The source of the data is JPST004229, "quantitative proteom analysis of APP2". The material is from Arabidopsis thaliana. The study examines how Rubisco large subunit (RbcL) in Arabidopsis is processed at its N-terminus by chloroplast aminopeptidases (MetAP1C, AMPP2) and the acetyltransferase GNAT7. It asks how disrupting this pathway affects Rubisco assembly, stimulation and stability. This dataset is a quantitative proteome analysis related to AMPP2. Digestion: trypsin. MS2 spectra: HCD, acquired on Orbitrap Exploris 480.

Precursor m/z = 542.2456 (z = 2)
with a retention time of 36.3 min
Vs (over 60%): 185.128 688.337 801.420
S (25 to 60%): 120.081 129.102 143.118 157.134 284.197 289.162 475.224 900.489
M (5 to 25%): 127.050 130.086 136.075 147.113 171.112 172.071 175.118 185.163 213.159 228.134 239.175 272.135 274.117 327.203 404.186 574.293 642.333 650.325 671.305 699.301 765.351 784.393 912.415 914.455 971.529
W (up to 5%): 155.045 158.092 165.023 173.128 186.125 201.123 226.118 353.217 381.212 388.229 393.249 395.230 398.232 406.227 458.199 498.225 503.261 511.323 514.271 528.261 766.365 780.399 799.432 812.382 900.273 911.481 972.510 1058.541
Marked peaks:
175.118	y1 +R
289.162	y2 +N
388.229	y3 +V
503.261	y4 +D
650.325	y5 +F
765.351	y6 +D
912.415	y7 +F
172.071	b2 +GN
158.092	y1-NH3
272.135	y2-NH3
155.045	b2-NH3
120.081	Imm-F
Rank 1: GNFDFDVNR
Estimated probability: 99%
Monoisotopic mass: 1082.4781 Da; Precursor error: -1.4 ppm; Explained intensity: 17%; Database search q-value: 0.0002; Protein match: (thale cress) hypothetical protein (At3g60810, A0A384LPW6); Protein's organism: Arabidopsis thaliana; Stretches of unproven order: G1-N2
Probable second peptide in the scan: LAVLNVADNR [z=2] - b2 185.128, b3 284.197, y3 404.186, y4 475.224, b5 511.323, y5 574.293, y6 688.337, y7 801.420, y8 900.489, y9 971.529